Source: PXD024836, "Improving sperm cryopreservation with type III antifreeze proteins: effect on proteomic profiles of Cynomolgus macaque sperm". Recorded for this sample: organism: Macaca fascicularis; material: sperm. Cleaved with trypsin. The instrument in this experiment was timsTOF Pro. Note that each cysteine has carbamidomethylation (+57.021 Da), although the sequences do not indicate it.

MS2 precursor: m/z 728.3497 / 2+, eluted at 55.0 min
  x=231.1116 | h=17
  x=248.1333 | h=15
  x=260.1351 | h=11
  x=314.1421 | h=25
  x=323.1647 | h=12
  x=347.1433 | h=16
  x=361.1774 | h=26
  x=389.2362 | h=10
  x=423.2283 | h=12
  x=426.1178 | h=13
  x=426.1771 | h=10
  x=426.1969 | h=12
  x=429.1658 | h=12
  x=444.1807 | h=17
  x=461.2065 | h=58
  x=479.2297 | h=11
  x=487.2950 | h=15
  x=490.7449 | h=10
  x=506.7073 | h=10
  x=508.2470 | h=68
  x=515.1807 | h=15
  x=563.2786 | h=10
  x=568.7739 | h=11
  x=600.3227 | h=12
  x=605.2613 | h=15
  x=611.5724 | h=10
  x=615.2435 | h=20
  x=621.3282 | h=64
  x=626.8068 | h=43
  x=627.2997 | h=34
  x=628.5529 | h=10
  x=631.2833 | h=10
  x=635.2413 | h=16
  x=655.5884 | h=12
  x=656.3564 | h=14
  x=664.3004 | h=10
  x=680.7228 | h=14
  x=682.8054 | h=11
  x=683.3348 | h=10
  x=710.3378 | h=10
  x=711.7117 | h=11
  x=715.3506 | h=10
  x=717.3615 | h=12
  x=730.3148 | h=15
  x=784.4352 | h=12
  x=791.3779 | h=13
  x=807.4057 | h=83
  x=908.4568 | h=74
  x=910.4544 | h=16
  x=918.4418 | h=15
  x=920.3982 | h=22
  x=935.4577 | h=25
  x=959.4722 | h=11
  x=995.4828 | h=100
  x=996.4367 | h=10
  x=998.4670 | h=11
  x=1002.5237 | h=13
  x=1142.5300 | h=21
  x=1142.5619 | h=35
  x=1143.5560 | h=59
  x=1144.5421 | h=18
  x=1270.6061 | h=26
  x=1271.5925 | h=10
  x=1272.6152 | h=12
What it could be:
* NAQFSTWIFEGR (very high)
PTMs: none
Calculated monoisotopic mass: 1454.6943 Da
Ions assigned:
  x=231.1116 | h=17 | assignment=n/a
  x=248.1333 | h=15 | assignment=n/a
  x=260.1351 | h=11 | assignment=n/a
  x=314.1421 | h=25 | assignment=b3
  x=323.1647 | h=12 | assignment=n/a
  x=347.1433 | h=16 | assignment=n/a
  x=361.1774 | h=26 | assignment=y3
  x=389.2362 | h=10 | assignment=n/a
  x=423.2283 | h=12 | assignment=n/a
  x=426.1178 | h=13 | assignment=n/a
  x=426.1771 | h=10 | assignment=n/a
  x=426.1969 | h=12 | assignment=n/a
  x=429.1658 | h=12 | assignment=n/a
  x=444.1807 | h=17 | assignment=b4-NH3
  x=461.2065 | h=58 | assignment=b4
  x=479.2297 | h=11 | assignment=n/a
  x=487.2950 | h=15 | assignment=n/a
  x=490.7449 | h=10 | assignment=n/a
  x=506.7073 | h=10 | assignment=n/a
  x=508.2470 | h=68 | assignment=y4
  x=515.1807 | h=15 | assignment=n/a
  x=563.2786 | h=10 | assignment=n/a
  x=568.7739 | h=11 | assignment=n/a
  x=600.3227 | h=12 | assignment=n/a
  x=605.2613 | h=15 | assignment=n/a
  x=611.5724 | h=10 | assignment=n/a
  x=615.2435 | h=20 | assignment=n/a
  x=621.3282 | h=64 | assignment=y5
  x=626.8068 | h=43 | assignment=y10-H2O²⁺
  x=627.2997 | h=34 | assignment=y10-NH3²⁺
  x=628.5529 | h=10 | assignment=n/a
  x=631.2833 | h=10 | assignment=b6-H2O
  x=635.2413 | h=16 | assignment=n/a
  x=655.5884 | h=12 | assignment=n/a
  x=656.3564 | h=14 | assignment=n/a
  x=664.3004 | h=10 | assignment=n/a
  x=680.7228 | h=14 | assignment=n/a
  x=682.8054 | h=11 | assignment=n/a
  x=683.3348 | h=10 | assignment=n/a
  x=710.3378 | h=10 | assignment=n/a
  x=711.7117 | h=11 | assignment=n/a
  x=715.3506 | h=10 | assignment=n/a
  x=717.3615 | h=12 | assignment=n/a
  x=730.3148 | h=15 | assignment=n/a
  x=784.4352 | h=12 | assignment=n/a
  x=791.3779 | h=13 | assignment=n/a
  x=807.4057 | h=83 | assignment=y6
  x=908.4568 | h=74 | assignment=y7
  x=910.4544 | h=16 | assignment=n/a
  x=918.4418 | h=15 | assignment=n/a
  x=920.3982 | h=22 | assignment=n/a
  x=935.4577 | h=25 | assignment=n/a
  x=959.4722 | h=11 | assignment=n/a
  x=995.4828 | h=100 | assignment=y8
  x=996.4367 | h=10 | assignment=n/a
  x=998.4670 | h=11 | assignment=n/a
  x=1002.5237 | h=13 | assignment=n/a
  x=1142.5300 | h=21 | assignment=n/a
  x=1142.5619 | h=35 | assignment=y9
  x=1143.5560 | h=59 | assignment=n/a
  x=1144.5421 | h=18 | assignment=n/a
  x=1270.6061 | h=26 | assignment=y10
  x=1271.5925 | h=10 | assignment=n/a
  x=1272.6152 | h=12 | assignment=n/a